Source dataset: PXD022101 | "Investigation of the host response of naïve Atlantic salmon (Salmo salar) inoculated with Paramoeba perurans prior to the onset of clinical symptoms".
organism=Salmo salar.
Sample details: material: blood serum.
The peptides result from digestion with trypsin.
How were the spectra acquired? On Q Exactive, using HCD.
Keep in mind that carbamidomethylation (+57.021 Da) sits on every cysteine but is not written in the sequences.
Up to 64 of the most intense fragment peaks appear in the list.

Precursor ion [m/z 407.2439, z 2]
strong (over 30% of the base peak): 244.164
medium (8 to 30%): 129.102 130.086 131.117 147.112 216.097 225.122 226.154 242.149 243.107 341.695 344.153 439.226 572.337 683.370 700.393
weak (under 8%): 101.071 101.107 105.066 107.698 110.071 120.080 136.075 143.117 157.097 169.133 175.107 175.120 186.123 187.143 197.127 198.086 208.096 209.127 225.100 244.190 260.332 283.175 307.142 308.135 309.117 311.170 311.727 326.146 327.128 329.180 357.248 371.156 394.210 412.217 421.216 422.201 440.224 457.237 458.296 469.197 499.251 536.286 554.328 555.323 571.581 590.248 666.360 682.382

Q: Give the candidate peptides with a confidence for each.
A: IQNTLPK 99%

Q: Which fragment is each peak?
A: 101.071: imm. Q, 101.107: imm. K, 129.102: y_1-H2O+, 130.086: y_1-NH3+, 147.112: y_1+, 198.086: internal NT-H2O, 216.097: internal NT, 225.122: b_2-NH3+, 226.154: y_2-H2O+, 242.149: b_2+, 243.107: internal QN, 244.164: y_2+, 311.170: internal NTL-H2O, 326.146: internal QNT-H2O, 329.180: internal NTL, 341.695: y_6-H2O++, 344.153: internal QNT, 357.248: y_3+, 439.226: b_4-H2O+, 457.237: b_4+, 458.296: y_4+, 554.328: y_5-H2O+, 572.337: y_5+, 682.382: y_6-H2O+, 683.370: y_6-NH3+, 700.393: y_6+

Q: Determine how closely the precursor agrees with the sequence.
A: The theoretical value, m/z 407.2451, yields a relative error of -2.9 ppm.

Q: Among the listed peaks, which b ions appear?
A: b2 and b4.